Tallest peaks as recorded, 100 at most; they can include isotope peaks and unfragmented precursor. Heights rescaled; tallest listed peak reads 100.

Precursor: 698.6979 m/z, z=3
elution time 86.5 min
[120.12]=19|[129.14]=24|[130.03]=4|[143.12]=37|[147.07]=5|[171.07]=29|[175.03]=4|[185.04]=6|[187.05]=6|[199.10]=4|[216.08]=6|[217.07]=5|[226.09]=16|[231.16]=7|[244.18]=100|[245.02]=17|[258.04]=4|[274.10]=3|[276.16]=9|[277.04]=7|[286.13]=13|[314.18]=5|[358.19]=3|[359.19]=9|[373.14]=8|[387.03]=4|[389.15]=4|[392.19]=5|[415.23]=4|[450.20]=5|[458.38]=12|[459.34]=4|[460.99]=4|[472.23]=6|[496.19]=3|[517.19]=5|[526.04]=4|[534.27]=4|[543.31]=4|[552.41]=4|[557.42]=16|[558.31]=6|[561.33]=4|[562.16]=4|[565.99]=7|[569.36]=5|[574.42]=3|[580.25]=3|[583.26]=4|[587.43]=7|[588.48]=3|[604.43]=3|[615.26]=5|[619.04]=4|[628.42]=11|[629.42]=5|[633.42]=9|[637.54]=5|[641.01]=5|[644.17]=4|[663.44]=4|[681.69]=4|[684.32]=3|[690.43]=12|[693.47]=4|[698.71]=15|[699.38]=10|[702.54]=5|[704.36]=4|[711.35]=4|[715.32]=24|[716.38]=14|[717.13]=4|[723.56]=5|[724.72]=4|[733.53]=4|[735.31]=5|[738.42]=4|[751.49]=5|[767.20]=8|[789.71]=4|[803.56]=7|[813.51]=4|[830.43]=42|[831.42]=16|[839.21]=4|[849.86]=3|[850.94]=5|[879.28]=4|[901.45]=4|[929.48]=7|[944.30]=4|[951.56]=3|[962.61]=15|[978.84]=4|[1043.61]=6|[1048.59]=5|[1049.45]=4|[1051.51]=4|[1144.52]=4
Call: VADEFKIFTNVDSAVVDPK
Conf.: high
PTMs: none
Elemental formula: C95H148N22O31
Calculated mass: 2093.0681 Da
Error: +1.8 ppm
Intensity explained: 56%
Bond coverage: 15 of 18
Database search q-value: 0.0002
What each peak is: 120.12 is immonium F | 129.14 is y(1)-H2O | 143.12 is a(2) | 147.07 is y(1) | 171.07 is b(2) | 226.09 is y(2)-H2O | 244.18 is y(2) | 286.13 is b(3) | 359.19 is y(3) | 415.23 is b(4) | 458.38 is y(4) | 459.34 is y(4) isotope | 557.42 is y(5) | 558.31 is y(5) isotope | 628.42 is y(6) | 629.42 is y(6) isotope | 690.43 is b(6) or b(12)++ | 715.32 is y(7) | 716.38 is y(7) isotope | 803.56 is b(7) | 830.43 is y(8) | 831.42 is y(8) isotope | 929.48 is y(9) | 962.61 is y(17)++ | 1043.61 is y(10) | 1051.51 is b(9) | 1144.52 is y(11)

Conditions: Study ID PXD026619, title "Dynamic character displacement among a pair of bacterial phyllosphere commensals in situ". Species listed for the study: Rhizobium sp. Leaf68 and Sphingomonas sp. Leaf257. Cleaved with trypsin. Measured on Orbitrap Fusion (HCD). Fragment masses are of low resolution, good to about 0.5 m/z.